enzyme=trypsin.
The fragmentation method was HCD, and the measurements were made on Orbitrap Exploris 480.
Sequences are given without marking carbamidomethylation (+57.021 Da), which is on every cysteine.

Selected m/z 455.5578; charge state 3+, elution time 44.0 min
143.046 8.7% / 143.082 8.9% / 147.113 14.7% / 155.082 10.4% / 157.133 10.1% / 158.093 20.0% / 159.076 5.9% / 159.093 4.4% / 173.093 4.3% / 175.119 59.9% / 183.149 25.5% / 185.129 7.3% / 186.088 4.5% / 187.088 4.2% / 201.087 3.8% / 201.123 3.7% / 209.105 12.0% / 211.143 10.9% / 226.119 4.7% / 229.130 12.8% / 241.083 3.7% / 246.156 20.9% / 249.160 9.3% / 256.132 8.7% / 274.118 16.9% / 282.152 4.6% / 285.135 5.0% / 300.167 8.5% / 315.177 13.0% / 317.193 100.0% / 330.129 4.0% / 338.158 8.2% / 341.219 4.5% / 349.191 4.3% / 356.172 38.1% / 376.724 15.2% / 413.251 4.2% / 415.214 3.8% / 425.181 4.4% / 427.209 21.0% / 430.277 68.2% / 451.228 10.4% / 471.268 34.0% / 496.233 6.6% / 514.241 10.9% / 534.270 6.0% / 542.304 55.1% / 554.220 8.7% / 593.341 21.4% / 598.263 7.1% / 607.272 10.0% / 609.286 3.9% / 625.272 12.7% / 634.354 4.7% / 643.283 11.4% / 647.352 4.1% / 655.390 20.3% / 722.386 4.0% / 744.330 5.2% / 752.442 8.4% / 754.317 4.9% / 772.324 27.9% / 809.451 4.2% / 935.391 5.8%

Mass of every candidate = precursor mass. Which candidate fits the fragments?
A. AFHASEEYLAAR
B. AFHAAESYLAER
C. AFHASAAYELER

A, namely AFHASEEYLAAR. Matches (b and y ions) = 12 for A, 3 for B and 4 for C.

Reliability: 99%
Peak labels: {"y1": 175.119, "y2": 246.156, "y3": 317.193, "y4": 430.277, "y5": 593.341, "y6": 722.386, "b3": 356.172, "b4": 427.209, "b5": 514.241, "b6": 643.283, "b7": 772.324, "b8": 935.391, "y1-NH3": 158.093, "y2-NH3": 229.130, "y3-NH3": 300.167, "y4-NH3": 413.251, "b3-H2O": 338.158, "b5-H2O": 496.233, "b6-H2O": 625.272, "b7-H2O": 754.317, "a7": 744.330, "int. AA": 143.082, "int. LA-CO": 157.133, "int. AS": 159.076, "int. LA": 185.129, "int. HA": 209.105, "int. FH": 285.135, "int. HASE": 425.181}